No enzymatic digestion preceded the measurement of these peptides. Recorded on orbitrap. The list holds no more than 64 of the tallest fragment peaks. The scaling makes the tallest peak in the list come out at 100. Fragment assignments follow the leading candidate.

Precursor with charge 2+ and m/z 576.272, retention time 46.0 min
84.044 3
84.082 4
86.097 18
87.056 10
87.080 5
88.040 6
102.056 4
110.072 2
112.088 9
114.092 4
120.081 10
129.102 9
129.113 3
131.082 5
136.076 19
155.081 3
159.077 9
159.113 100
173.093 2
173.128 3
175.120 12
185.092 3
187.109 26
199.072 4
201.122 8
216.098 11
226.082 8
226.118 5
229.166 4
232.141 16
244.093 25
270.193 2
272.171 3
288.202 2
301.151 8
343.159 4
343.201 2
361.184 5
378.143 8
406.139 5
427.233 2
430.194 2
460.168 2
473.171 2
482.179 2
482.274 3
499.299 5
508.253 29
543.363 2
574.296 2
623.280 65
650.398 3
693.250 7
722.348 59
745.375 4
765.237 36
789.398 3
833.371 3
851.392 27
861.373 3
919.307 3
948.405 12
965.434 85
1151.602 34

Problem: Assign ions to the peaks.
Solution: imm(E-H2O) = 84.044; imm(N) = 87.056; imm(D) = 88.040; imm(E) = 102.056; imm(R-NH3) = 112.088; imm(F) = 120.081; imm(R) = 129.113; a2 = 159.113; y1 = 175.120; b2 = 187.109; int NE-CO = 216.098; int NE-H2O = 226.082; y2 = 232.141; int NE = 244.093; b3 = 301.151; int VNE = 343.159; y3 = 361.184; b4 = 430.194; y4 = 508.253; y5 = 623.280; y6 = 722.348; y7 = 851.392; y8-NH3 = 948.405; y8 = 965.434

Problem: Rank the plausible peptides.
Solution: {"SVNEVDFEGR": "firm"}

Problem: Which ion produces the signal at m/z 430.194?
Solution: At m/z 430.194 the ion is b4, which denotes the first 4 residues (SVNE), charge 1+.

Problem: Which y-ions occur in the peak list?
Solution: y1, y2, y3, y4, y5, y6, y7 and y8.

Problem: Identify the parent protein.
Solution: Receptor-interacting serine/threonine-protein kinase 4 (RIPK4, P57078), residues 577 to 586.

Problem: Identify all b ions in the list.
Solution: b2, b3 and b4.